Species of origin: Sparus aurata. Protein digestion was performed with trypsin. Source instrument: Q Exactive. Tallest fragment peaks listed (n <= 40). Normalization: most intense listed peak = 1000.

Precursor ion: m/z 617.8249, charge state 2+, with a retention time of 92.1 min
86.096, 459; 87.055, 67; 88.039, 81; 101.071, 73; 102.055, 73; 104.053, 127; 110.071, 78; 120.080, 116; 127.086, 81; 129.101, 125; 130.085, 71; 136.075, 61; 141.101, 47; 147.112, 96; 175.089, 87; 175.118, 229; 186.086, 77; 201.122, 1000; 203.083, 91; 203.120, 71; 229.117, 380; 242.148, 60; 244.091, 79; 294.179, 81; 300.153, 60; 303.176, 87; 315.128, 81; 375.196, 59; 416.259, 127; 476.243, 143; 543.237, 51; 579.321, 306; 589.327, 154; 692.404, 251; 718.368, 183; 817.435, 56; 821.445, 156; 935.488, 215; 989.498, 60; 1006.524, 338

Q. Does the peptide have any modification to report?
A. Negative.

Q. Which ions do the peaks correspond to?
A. 175.118 [y1] | 303.176 [y2] | 416.259 [y3] | 579.321 [y4] | 692.404 [y5] | 821.445 [y6] | 935.488 [y7] | 1006.524 [y8] | 229.117 [b2] | 300.153 [b3] | 543.237 [b5] | 989.498 [y8-NH3] | 88.039 [a1] | 201.122 [a2] | 186.086 [int AN] | 242.148 [int LQ] | 244.091 [int NE] | 315.128 [int ANE] | 86.096 [imm. L/I] | 87.055 [imm. N] | 101.071 [imm. Q] | 102.055 [imm. E] | 136.075 [imm. Y]

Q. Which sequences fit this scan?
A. DIANELYLQR
ID confidence: high, 99%
Likely co-fragmented peptide: AMLQTDQMNVELTAER [z=3] - 203.083 [b2] | 375.196 [y3] | 476.243 [y4] | 589.327 [y5] | 718.368 [y6] | 817.435 [y7]